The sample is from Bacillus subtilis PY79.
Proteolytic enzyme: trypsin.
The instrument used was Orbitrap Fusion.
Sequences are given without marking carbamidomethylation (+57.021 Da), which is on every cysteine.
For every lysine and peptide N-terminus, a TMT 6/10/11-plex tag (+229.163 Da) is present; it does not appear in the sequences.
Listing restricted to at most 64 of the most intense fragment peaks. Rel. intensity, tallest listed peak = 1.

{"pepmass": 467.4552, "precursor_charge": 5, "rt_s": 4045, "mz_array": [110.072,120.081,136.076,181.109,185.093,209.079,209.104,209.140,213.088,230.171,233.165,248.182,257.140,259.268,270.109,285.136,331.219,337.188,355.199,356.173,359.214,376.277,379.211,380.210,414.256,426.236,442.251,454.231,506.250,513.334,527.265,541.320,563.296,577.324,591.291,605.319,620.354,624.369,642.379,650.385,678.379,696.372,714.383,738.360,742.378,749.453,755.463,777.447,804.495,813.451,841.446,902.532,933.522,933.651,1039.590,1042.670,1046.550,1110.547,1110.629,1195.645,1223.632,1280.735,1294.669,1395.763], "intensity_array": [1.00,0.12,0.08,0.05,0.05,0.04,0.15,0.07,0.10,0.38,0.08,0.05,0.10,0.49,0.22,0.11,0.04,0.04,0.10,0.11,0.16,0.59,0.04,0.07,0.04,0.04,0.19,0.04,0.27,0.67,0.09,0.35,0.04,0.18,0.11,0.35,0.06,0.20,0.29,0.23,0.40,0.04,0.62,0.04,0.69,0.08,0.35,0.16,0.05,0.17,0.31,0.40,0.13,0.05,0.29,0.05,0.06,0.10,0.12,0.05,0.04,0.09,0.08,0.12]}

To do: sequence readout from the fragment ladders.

The precursor at m/z 467.4552 with charge 5+ has a neutral mass of 2332.240 Da.

y ladder (C-terminus first), start = water + proton (19.018):
y1 376.277: +357.259 = K(+229.16)
y2 513.334: +137.057 = H
y3 642.379: +129.045 = E
y4 755.463: +113.084 = L/I
y5 902.532: +147.069 = F
y6 1039.590: +137.058 = H
y7 1110.629: +71.039 = A
y9 1280.735: +170.106 = a gap that fits A + V, or G + L/I (order open)
y10 1395.763: +115.028 = D
Whole peptide (MH+) minus the last y ion: 937.48 = an unread stretch

For the b series, read from the N-terminus and start from a proton (1.007):
b1 359.214: +358.207 = E with the terminal +229.16
b2 506.250: +147.036 = M(+15.99)
b3 605.319: +99.069 = V
b4 742.378: +137.059 = H
b5 841.446: +99.068 = V
b 1110.547: +269.101 = an unread stretch
b 1223.632: +113.085 = L/I
b 1294.669: +71.037 = A

The complement of y 1395.763 lies 97.05 from b 841.446: P
The complement of y 1280.735 lies 57.03 from b 1110.547: G

Match = EM[Oxidation]VHVPDGIAHFLEHK, mass (calc.) = 2332.240 Da. The steps do not tell L from I, so the letters chosen there are not shown by the ladders.

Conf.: 0.99
Fragment matches: 376.277: y1 | 513.334: y2 | 642.379: y3 | 755.463: y4 | 902.532: y5 | 1039.590: y6 | 1110.629: y7 | 1280.735: y9 | 1395.763: y10 | 359.214: b1 | 506.250: b2 | 605.319: b3 | 742.378: b4 | 841.446: b5 | 527.265: b7 2+ | 1110.547: b8 | 1223.632: b9 | 1294.669: b10 | 624.369: y3-H2O | 442.251: b2-CH4SO | 541.320: b3-CH4SO | 678.379: b4-CH4SO | 777.447: b5-CH4SO | 1046.550: b8-CH4SO | 331.219: a1 | 577.324: a3 | 714.383: a4 | 813.451: a5 | 1195.645: a9 | 181.109: int AH-CO | 185.093: int PD-CO | 209.104: int AH | 213.088: int PD | 257.140: int HF-CO | 270.109: int PDG | 285.136: int HF | 356.173: int AHF | 379.211: int GIAH | 454.231: int PDGIA | 591.291: int PDGIAH | 110.072: H immonium | 120.081: F immonium | 230.171: cleaved tag